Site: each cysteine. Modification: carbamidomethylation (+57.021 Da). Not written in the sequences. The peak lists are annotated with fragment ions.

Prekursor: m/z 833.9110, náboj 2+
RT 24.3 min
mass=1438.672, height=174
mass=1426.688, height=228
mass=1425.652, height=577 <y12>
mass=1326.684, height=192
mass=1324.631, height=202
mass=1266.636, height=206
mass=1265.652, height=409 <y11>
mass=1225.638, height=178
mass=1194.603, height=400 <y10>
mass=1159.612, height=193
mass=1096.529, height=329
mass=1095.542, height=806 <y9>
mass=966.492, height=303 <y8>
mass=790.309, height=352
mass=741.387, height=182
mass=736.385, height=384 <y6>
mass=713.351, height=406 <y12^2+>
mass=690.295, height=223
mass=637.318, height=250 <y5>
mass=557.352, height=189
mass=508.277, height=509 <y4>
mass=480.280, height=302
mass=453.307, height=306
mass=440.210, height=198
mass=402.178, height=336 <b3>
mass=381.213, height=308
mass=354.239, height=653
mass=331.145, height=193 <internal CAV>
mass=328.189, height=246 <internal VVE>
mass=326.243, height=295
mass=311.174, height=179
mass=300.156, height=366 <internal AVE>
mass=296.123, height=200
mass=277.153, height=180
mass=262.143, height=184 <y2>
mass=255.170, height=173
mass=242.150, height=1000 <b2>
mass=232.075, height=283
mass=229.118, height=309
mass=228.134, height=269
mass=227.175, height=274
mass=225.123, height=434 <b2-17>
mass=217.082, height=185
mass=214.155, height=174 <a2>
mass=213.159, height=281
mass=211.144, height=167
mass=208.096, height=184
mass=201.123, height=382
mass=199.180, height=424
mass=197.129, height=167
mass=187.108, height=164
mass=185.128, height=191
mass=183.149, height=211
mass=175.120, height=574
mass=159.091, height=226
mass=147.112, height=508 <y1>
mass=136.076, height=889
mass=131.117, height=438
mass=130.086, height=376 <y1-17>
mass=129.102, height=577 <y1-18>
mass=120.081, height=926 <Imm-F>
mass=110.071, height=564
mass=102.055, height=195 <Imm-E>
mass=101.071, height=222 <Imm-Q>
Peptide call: LQCAVEMVVEFVDK, probability 99%
Modified residues: only the fixed ones; Molecular formula: C73H119N17O23S2; Calculated monoisotopic mass: 1665.8106 Da; Error: -1.9 ppm; Intensity explained: 46%; Backbone bonds with an ion: 10 of 13; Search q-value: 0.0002; Source protein: ATP synthase subunit a (atpB, Q9KNG9); Protein's organism: Vibrio cholerae; Observed mass: 1665.807 Da

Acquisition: The sample was prepared from Vibrio cholerae O1 biovar El Tor str. N16961. Membrane fractions of Vibrio cholerae wild type, a glpG deletion mutant and an rssP insertion mutant were compared by label-free proteomics. The aim was to find proteins that need the rhomboid proteases GlpG or RssP for membrane localization. The peptides result from digestion with trypsin. Measured on Orbitrap Fusion Lumos.